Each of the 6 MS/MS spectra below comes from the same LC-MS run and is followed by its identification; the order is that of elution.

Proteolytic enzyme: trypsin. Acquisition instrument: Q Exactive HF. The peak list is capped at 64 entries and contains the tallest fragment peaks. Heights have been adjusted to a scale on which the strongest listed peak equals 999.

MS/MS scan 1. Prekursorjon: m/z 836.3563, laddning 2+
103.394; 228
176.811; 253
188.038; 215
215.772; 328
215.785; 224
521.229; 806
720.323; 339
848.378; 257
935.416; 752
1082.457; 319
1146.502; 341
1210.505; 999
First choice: GM[Oxidation]GSLGAM[Oxidation]SQAQGSSDR (0.90)
Elemental formula: C62H106N22O28S2 | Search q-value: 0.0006 | Observed mass: 1670.698 Da
Interpreted peaks:
103.394; 228 = ?
176.811; 253 = ?
188.038; 215 = ?
215.772; 328 = ?
215.785; 224 = ?
521.229; 806 = y5
720.323; 339 = y7
848.378; 257 = y8
935.416; 752 = y9
1082.457; 319 = y10
1146.502; 341 = y12-CH4SO
1210.505; 999 = y12

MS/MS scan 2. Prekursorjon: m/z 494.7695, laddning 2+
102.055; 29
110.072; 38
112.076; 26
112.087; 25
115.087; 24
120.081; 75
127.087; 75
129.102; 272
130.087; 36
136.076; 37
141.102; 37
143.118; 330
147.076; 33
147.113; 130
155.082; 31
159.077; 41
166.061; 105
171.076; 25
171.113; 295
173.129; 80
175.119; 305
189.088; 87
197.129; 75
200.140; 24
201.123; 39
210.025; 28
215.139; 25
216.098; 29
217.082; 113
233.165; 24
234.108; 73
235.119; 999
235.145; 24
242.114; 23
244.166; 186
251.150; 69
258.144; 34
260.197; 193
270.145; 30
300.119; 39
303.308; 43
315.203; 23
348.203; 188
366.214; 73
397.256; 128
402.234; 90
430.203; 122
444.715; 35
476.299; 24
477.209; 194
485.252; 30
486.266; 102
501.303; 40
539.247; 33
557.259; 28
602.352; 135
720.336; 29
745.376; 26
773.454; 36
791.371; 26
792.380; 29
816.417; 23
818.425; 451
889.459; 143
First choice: VASETVSAPK (0.99)
Elemental formula: C42H73N11O16 | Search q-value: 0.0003 | Observed mass: 987.524 Da
Interpreted peaks:
102.055; 29 = immonium E
110.072; 38 = ?
112.076; 26 = ?
112.087; 25 = ?
115.087; 24 = ?
120.081; 75 = ?
127.087; 75 = ?
129.102; 272 = y1-H2O
130.087; 36 = y1-NH3
136.076; 37 = ?
141.102; 37 = ?
143.118; 330 = a2
147.076; 33 = ?
147.113; 130 = y1
155.082; 31 = ?
159.077; 41 = ?
166.061; 105 = ?
171.076; 25 = ?
171.113; 295 = b2
173.129; 80 = ?
175.119; 305 = ?
189.088; 87 = ?
197.129; 75 = ?
200.140; 24 = ?
201.123; 39 = ?
210.025; 28 = ?
215.139; 25 = ?
216.098; 29 = ?
217.082; 113 = ?
233.165; 24 = ?
234.108; 73 = ?
235.119; 999 = ?
235.145; 24 = ?
242.114; 23 = ?
244.166; 186 = y2
251.150; 69 = ?
258.144; 34 = b3
260.197; 193 = ?
270.145; 30 = ?
300.119; 39 = ?
303.308; 43 = ?
315.203; 23 = y3
348.203; 188 = ?
366.214; 73 = ?
397.256; 128 = ?
402.234; 90 = y4
430.203; 122 = ?
444.715; 35 = ?
476.299; 24 = ?
477.209; 194 = ?
485.252; 30 = ?
486.266; 102 = ?
501.303; 40 = y5
539.247; 33 = ?
557.259; 28 = ?
602.352; 135 = y6
720.336; 29 = ?
745.376; 26 = b8
773.454; 36 = ?
791.371; 26 = ?
792.380; 29 = ?
816.417; 23 = ?
818.425; 451 = y8
889.459; 143 = y9

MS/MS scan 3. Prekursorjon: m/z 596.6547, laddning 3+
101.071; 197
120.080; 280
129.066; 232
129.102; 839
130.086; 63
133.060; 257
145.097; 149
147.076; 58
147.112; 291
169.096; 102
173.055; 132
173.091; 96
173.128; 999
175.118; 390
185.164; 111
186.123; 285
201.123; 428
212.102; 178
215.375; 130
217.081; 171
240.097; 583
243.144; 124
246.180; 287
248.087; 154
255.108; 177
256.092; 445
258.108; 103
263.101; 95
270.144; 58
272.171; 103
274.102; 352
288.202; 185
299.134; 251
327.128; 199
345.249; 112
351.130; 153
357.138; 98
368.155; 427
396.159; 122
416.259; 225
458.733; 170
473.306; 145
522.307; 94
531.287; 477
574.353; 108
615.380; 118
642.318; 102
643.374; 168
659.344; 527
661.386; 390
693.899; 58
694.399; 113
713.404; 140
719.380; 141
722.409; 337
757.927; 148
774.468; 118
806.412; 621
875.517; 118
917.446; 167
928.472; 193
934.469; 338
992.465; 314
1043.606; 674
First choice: GDTAGTGGKPATLSTGAVVK (0.99)
Elemental formula: C75H130N22O28 | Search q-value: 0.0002 | Observed mass: 1786.942 Da
Interpreted peaks:
101.071; 197 = ?
120.080; 280 = ?
129.066; 232 = ?
129.102; 839 = y1-H2O
130.086; 63 = y1-NH3
133.060; 257 = ?
145.097; 149 = ?
147.076; 58 = ?
147.112; 291 = y1
169.096; 102 = ?
173.055; 132 = b2
173.091; 96 = ?
173.128; 999 = y3 2+
175.118; 390 = ?
185.164; 111 = ?
186.123; 285 = ?
201.123; 428 = ?
212.102; 178 = ?
215.375; 130 = ?
217.081; 171 = ?
240.097; 583 = ?
243.144; 124 = GGK internal
246.180; 287 = y2
248.087; 154 = ?
255.108; 177 = ?
256.092; 445 = b3-H2O
258.108; 103 = ?
263.101; 95 = ?
270.144; 58 = PAT internal
272.171; 103 = ?
274.102; 352 = b3
288.202; 185 = ?
299.134; 251 = ?
327.128; 199 = b4-H2O
345.249; 112 = y3
351.130; 153 = ?
357.138; 98 = ?
368.155; 427 = ?
396.159; 122 = ?
416.259; 225 = ?
458.733; 170 = ?
473.306; 145 = y5
522.307; 94 = y11 2+
531.287; 477 = ?
574.353; 108 = y6
615.380; 118 = ?
642.318; 102 = ?
643.374; 168 = y14 2+
659.344; 527 = ?
661.386; 390 = y7
693.899; 58 = y15 2+
694.399; 113 = ?
713.404; 140 = y16-H2O 2+
719.380; 141 = ?
722.409; 337 = y16 2+
757.927; 148 = y17 2+
774.468; 118 = y8
806.412; 621 = ?
875.517; 118 = y9
917.446; 167 = ?
928.472; 193 = ?
934.469; 338 = ?
992.465; 314 = ?
1043.606; 674 = y11

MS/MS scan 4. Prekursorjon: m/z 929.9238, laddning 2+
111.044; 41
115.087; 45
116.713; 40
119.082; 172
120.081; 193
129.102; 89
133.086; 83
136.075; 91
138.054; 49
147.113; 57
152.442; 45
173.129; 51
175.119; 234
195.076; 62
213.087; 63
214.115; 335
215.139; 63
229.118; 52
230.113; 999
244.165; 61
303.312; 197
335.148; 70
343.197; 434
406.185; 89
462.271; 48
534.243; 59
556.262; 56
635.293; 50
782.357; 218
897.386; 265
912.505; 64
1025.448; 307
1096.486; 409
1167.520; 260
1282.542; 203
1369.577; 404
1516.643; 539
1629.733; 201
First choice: TQLFSDAAQDFTQAC[Carbamidomethyl]R (0.99)
Elemental formula: C78H119N23O28S | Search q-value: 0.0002 | Observed mass: 1857.833 Da
Interpreted peaks:
111.044; 41 = ?
115.087; 45 = ?
116.713; 40 = ?
119.082; 172 = ?
120.081; 193 = immonium F
129.102; 89 = ?
133.086; 83 = ?
136.075; 91 = ?
138.054; 49 = ?
147.113; 57 = ?
152.442; 45 = ?
173.129; 51 = ?
175.119; 234 = y1
195.076; 62 = ?
213.087; 63 = b2-NH3
214.115; 335 = ?
215.139; 63 = ?
229.118; 52 = ?
230.113; 999 = b2
244.165; 61 = ?
303.312; 197 = ?
335.148; 70 = y2
343.197; 434 = b3
406.185; 89 = y3
462.271; 48 = ?
534.243; 59 = y4
556.262; 56 = ?
635.293; 50 = y5
782.357; 218 = y6
897.386; 265 = y7
912.505; 64 = ?
1025.448; 307 = y8
1096.486; 409 = y9
1167.520; 260 = y10
1282.542; 203 = y11
1369.577; 404 = y12
1516.643; 539 = y13
1629.733; 201 = y14

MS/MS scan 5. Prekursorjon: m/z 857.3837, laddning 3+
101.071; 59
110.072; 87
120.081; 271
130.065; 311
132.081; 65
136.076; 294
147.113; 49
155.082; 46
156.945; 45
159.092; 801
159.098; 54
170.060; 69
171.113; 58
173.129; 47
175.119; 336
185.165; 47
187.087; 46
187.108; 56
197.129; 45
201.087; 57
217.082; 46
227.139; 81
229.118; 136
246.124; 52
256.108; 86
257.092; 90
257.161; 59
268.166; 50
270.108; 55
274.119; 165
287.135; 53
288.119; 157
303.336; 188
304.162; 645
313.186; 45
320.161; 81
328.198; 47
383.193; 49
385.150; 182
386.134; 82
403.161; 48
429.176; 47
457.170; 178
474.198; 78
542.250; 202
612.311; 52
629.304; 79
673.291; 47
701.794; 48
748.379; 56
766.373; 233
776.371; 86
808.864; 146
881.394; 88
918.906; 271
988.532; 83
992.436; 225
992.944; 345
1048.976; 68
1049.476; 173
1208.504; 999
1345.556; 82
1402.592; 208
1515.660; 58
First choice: WSEALFGYTIGHPDDDLSFDER (0.99)
Elemental formula: C116H160N28O39 | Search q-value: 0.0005 | Observed mass: 2569.129 Da
Interpreted peaks:
101.071; 59 = ?
110.072; 87 = immonium H
120.081; 271 = immonium F
130.065; 311 = ?
132.081; 65 = ?
136.076; 294 = immonium Y
147.113; 49 = ?
155.082; 46 = ?
156.945; 45 = ?
159.092; 801 = immonium W
159.098; 54 = ?
170.060; 69 = ?
171.113; 58 = IG internal
173.129; 47 = ?
175.119; 336 = y1
185.165; 47 = ?
187.087; 46 = ?
187.108; 56 = ?
197.129; 45 = ?
201.087; 57 = EA internal
217.082; 46 = SE internal
227.139; 81 = ?
229.118; 136 = DL internal
246.124; 52 = a2
256.108; 86 = b2-H2O
257.092; 90 = ?
257.161; 59 = ?
268.166; 50 = ?
270.108; 55 = SEA-H2O internal
274.119; 165 = b2
287.135; 53 = y2-NH3
288.119; 157 = SEA internal
303.336; 188 = ?
304.162; 645 = y2
313.186; 45 = ?
320.161; 81 = ?
328.198; 47 = ?
383.193; 49 = ?
385.150; 182 = b3-H2O
386.134; 82 = ?
403.161; 48 = b3
429.176; 47 = ?
457.170; 178 = ?
474.198; 78 = b4
542.250; 202 = ?
612.311; 52 = ?
629.304; 79 = ?
673.291; 47 = y11 2+
701.794; 48 = y12 2+
748.379; 56 = ?
766.373; 233 = y6
776.371; 86 = ?
808.864; 146 = y14 2+
881.394; 88 = y7
918.906; 271 = y16 2+
988.532; 83 = ?
992.436; 225 = y17 2+
992.944; 345 = y17 2+ isotope
1048.976; 68 = y18 2+
1049.476; 173 = ?
1208.504; 999 = y10
1345.556; 82 = y11
1402.592; 208 = y12
1515.660; 58 = y13

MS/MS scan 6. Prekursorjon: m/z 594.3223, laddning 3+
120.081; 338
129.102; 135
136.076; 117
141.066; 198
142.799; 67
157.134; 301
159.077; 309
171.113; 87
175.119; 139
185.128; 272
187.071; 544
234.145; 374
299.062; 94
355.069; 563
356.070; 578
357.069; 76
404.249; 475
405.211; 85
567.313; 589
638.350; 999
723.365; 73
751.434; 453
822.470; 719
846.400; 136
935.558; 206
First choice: GELGLAM[Oxidation]SAIAIAYGLSK (0.90)
Elemental formula: C79H133N19O25S | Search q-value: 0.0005 | Observed mass: 1779.945 Da
Interpreted peaks:
120.081; 338 = ?
129.102; 135 = y1-H2O
136.076; 117 = immonium Y
141.066; 198 = ?
142.799; 67 = ?
157.134; 301 = LA-CO internal
159.077; 309 = a2
171.113; 87 = LG internal
175.119; 139 = ?
185.128; 272 = LA internal
187.071; 544 = b2
234.145; 374 = y2
299.062; 94 = ?
355.069; 563 = ?
356.070; 578 = ?
357.069; 76 = ?
404.249; 475 = y4
405.211; 85 = IAYG internal
567.313; 589 = y5
638.350; 999 = y6
723.365; 73 = ?
751.434; 453 = y7
822.470; 719 = y8
846.400; 136 = b9
935.558; 206 = y9